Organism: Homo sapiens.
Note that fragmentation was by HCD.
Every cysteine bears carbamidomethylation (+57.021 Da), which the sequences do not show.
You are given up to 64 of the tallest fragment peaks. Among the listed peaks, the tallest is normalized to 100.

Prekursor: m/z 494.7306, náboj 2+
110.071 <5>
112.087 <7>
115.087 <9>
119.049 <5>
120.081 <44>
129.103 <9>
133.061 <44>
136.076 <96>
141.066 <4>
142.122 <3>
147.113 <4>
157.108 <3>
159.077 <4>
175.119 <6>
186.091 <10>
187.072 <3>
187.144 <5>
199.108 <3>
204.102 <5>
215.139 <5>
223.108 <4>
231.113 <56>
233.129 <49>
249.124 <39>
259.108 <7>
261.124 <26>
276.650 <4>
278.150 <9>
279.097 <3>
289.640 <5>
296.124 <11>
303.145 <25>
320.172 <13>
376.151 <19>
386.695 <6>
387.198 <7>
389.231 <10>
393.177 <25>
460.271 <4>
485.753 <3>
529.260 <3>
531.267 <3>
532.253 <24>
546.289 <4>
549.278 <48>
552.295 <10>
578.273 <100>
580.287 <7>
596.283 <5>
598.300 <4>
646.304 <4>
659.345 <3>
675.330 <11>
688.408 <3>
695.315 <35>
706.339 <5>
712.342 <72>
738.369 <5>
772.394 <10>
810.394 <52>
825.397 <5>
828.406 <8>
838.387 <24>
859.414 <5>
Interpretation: EFYRPYN - 0.99
PTMs: none; Chemical formula: C47H61N11O13; Mass error: +1.6 ppm; Bond coverage: 6 of 6; Measured neutral mass: 987.447 Da
Explained peaks: y_1 133.061, y_2 296.124, y_3 393.177, y_4 549.278, y_5 712.342, y_6 859.414, b_4 596.283, y_2-NH3 279.097, y_3-NH3 376.151, y_4-H2O 531.267, y_4-NH3 532.253, y_5-NH3 695.315, b_2-H2O 259.108, b_4-H2O 578.273, b_4-H2O(2+) 289.640, b_5-H2O 675.330, b_6-H2O 838.387, a_2 249.124, int PY-CO 233.129, int PY 261.124, int YR 320.172, int YRPY 580.287, R-NH3 immonium 112.087, F immonium 120.081, Y immonium 136.076